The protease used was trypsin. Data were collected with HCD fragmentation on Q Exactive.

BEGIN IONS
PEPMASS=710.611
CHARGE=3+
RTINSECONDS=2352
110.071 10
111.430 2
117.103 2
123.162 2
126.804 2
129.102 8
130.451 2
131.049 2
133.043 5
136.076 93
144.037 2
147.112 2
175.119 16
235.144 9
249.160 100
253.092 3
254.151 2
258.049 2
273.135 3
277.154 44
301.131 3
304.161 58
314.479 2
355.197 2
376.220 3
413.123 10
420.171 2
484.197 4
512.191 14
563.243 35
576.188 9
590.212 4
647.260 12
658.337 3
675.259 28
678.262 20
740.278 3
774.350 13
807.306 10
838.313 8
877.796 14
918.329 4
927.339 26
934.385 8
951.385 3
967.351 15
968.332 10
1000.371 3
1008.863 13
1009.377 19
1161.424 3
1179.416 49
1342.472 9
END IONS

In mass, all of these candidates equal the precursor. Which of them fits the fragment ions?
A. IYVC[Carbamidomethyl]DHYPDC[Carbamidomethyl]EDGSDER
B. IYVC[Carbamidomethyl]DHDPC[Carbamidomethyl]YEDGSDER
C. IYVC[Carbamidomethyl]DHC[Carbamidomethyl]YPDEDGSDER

A
How many b and y ions match? 16 for A, 12 for B and 12 for C.

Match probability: 0.99
Assignments:
| m/z | ion |
|---|---|
| 249.160 | a2 |
| 136.076 | Imm-Y |
| 304.161 | y2 |
| 1179.416 | y10 |
| 277.154 | b2 |
| 563.243 | y5 |
| 927.339 | y15 2+ |
| 678.262 | y6 |
| 175.119 | y1 |
| 967.351 | y8 |
| 512.191 | int VC[Carbamidomethyl]DH |
| 877.796 | y14 2+ |
| 1008.863 | y16 2+ |
| 807.306 | y7 |
| 413.123 | int C[Carbamidomethyl]DH |
| 110.071 | Imm-H |
| 576.188 | int C[Carbamidomethyl]DHY |
| 1342.472 | y11 |
| 133.043 | Imm-C(cam) |
| 918.329 | y15-H2O 2+ |
| 590.212 | y10 2+ |
| 253.092 | int DH |
| 1161.424 | y10-H2O |
| 740.278 | y12 2+ |
| 1000.371 | y16-NH3 2+ |
| 376.220 | b3 |
| 951.385 | b7 |
| 301.131 | int HY |
| 273.135 | int HY-CO |